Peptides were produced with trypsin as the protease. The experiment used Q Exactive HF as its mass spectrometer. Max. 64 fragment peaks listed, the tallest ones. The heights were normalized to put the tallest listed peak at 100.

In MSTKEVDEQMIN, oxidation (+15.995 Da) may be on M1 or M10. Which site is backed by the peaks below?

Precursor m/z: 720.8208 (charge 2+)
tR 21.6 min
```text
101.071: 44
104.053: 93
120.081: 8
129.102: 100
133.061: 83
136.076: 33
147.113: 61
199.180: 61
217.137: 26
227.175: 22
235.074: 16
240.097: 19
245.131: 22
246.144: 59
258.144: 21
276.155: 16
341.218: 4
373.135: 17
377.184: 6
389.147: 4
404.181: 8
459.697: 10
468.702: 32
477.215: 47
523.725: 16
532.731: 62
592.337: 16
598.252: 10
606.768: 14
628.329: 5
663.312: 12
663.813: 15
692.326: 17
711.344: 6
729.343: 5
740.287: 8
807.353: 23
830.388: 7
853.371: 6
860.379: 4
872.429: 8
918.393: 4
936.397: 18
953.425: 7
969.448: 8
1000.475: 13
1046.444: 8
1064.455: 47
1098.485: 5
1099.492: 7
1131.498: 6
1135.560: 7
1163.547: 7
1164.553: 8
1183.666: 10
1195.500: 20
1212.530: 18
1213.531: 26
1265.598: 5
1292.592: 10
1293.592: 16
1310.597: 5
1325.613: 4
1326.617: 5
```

The site is M1: M[+15.9949]STKEVDEQMIN. The assignment to M1 agrees with b8++ at 468.702, b9++ at 532.731 and b9+ at 1064.455, while the assignment to M10 does not.

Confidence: 85%
Also possible: M[+15.9949]STKEVDEQMLN, probability 15%
Fragment matches for the leading candidate: y1+ = 133.061; y2+ = 246.144; y3+ = 377.184; y11+ = 1293.592; b2+ = 235.074; b6+ = 692.326; b7+ = 807.353; b7++ = 404.181; b8+ = 936.397; b8++ = 468.702; b9+ = 1064.455; b9++ = 532.731; b10+ = 1195.500; b10++ = 598.252; b6-CH4SO+ = 628.329; b8-H2O+ = 918.393; b8-H2O++ = 459.697; b9-H2O+ = 1046.444; b9-H2O++ = 523.725; b10-CH4SO+ = 1131.498; int(MI-CO) = 217.137; int(MI) = 245.131; int(KE) = 258.144; int(DEQ) = 373.135; int(EQM) = 389.147; imm Q = 101.071; imm M = 104.053